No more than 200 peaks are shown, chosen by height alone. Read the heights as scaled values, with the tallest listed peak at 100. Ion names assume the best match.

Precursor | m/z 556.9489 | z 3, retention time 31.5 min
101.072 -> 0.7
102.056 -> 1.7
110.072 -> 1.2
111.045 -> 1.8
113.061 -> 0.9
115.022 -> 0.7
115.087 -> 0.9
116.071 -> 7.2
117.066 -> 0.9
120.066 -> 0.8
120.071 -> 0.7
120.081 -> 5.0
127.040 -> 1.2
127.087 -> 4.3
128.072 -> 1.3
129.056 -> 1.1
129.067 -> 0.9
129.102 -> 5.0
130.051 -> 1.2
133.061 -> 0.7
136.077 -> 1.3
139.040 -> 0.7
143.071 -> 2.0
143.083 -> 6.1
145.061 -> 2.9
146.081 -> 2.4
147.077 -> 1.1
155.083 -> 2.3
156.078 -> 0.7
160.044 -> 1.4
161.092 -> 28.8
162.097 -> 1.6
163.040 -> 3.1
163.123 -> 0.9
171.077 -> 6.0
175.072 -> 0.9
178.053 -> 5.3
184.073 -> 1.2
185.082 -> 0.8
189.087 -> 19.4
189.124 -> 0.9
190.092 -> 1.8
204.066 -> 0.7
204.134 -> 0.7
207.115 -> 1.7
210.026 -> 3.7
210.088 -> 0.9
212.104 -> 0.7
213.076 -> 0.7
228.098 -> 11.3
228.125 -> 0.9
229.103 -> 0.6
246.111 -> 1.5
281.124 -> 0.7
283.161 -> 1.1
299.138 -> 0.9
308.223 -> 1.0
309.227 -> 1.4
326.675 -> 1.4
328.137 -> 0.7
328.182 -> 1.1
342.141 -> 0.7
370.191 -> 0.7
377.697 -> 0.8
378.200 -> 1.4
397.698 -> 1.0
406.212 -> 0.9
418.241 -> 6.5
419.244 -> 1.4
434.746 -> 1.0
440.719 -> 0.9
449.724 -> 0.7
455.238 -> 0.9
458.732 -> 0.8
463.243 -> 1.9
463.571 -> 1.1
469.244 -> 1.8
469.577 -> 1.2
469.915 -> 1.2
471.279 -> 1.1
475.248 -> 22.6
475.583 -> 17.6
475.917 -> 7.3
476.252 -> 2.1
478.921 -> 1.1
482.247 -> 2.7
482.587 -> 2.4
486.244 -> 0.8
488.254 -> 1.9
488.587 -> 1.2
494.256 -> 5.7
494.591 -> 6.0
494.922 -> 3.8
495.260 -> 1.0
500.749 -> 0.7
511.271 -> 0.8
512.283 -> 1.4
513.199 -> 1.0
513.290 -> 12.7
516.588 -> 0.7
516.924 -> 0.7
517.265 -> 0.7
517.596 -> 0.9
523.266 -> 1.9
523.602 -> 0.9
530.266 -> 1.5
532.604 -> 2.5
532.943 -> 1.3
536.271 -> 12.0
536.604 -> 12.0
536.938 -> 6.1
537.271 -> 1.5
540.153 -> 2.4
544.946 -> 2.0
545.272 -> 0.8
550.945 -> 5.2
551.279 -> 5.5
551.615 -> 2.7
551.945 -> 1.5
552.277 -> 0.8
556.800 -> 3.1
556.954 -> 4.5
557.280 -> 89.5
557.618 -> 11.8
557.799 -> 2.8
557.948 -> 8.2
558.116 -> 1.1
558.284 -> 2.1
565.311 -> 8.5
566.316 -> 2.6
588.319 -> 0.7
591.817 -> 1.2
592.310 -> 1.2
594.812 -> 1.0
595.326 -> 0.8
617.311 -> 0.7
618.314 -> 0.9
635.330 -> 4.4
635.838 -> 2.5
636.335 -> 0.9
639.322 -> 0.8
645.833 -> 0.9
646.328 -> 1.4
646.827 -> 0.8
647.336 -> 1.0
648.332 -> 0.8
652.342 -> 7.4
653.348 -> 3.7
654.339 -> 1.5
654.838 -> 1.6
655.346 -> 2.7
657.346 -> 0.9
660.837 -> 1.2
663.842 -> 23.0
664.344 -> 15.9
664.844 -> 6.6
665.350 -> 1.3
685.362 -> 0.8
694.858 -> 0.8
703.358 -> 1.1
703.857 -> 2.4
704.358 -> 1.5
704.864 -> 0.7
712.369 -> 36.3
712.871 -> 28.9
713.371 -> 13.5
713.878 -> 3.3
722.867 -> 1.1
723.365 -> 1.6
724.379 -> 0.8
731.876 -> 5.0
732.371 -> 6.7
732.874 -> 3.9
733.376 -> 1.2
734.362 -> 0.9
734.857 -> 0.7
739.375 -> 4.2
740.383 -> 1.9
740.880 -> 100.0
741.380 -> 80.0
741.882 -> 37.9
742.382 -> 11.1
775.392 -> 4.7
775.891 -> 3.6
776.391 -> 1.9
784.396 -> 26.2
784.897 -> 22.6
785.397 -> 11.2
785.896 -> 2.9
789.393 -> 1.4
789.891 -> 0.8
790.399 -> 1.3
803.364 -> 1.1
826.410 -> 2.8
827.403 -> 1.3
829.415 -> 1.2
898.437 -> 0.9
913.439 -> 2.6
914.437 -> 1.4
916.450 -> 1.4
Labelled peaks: 418.241: y4+, 565.311: y5+ +F, 283.161: y5++, 652.342: y6+ +S, 326.675: y6++, 739.375: y7+ +S, 370.191: y7++, 826.410: y8+ +S, 913.439: y9+ +S, 591.817: y11++ +RI, 635.330: y12++ +S, 663.842: y13++ +G, 712.369: y14++ +P, 475.248: y14+++, 740.880: y15++ +G, 494.256: y15+++, 784.396: y16++ +S, 523.266: y16+++, 189.087: b2+ +TS, 246.111: b3+ +G, 654.838: y13-H2O++, 703.358: y14-H2O++, 703.857: y14-NH3++, 731.876: y15-H2O++, 732.371: y15-NH3++, 775.392: y16-H2O++, 171.077: b2-H2O+, 228.098: b3-H2O+, 161.092: a2+, 550.945: parent-H2O+++, 117.066: int. SG-CO, 127.087: int. GP-CO, 145.061: int. SG, 147.077: int. SS-CO, 155.083: int. GP, 175.072: int. SS, 212.104: int. GPG, 299.138: int. SGPG, 120.081: F immonium, 162.097: a2+ iso1, 190.092: b2+ iso1, 229.103: b3-H2O+ iso1, 419.244: y4+ iso1, 475.583: y14+++ iso1, 475.917: y14+++ iso2, 476.252: y14+++ iso3, 494.591: y15+++ iso1, 494.922: y15+++ iso2, 495.260: y15+++ iso3, 523.602: y16+++ iso1, 551.279: parent-H2O+++ iso1, 551.615: parent-H2O+++ iso2, 551.945: parent-H2O+++ iso3, 566.316: y5+ iso1, 653.348: y6+ iso1, 664.344: y13++ iso1, 664.844: y13++ iso2, 665.350: y13++ iso3, 704.358: y14-NH3++ iso1, 704.864: y14-NH3++ iso2, 712.871: y14++ iso1, 713.371: y14++ iso2, 713.878: y14++ iso3, 732.874: y15-NH3++ iso1, 733.376: y15-NH3++ iso2, 740.383: y7+ iso1, 741.380: y15++ iso1, 741.882: y15++ iso2, 742.382: y15++ iso3, 775.891: y16-H2O++ iso1, 776.391: y16-H2O++ iso2, 784.897: y16++ iso1, 785.397: y16++ iso2, 785.896: y16++ iso3, 914.437: y9+ iso1
Match: TSGPGSRISSSSFSRVG (confidence 99%)
Modifications: none; Formula: C68H113N23O26; Precursor error: +1.3 ppm; Matched intensity: 68%; Backbone bonds with an ion: 12 of 16; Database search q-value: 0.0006; Protein: Keratin, type II cytoskeletal 8 (KRT8, P05787); Residues: 26-42; Observed mass: 1667.825 Da; Order not shown by the fragments: R7-I8, S14-G17

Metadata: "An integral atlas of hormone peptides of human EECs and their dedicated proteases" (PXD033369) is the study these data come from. Species of origin: Homo sapiens. Sample details: genotype: CPE knockout. The peptides were measured without protease digestion. The mass spectrometer was Orbitrap Exploris 480.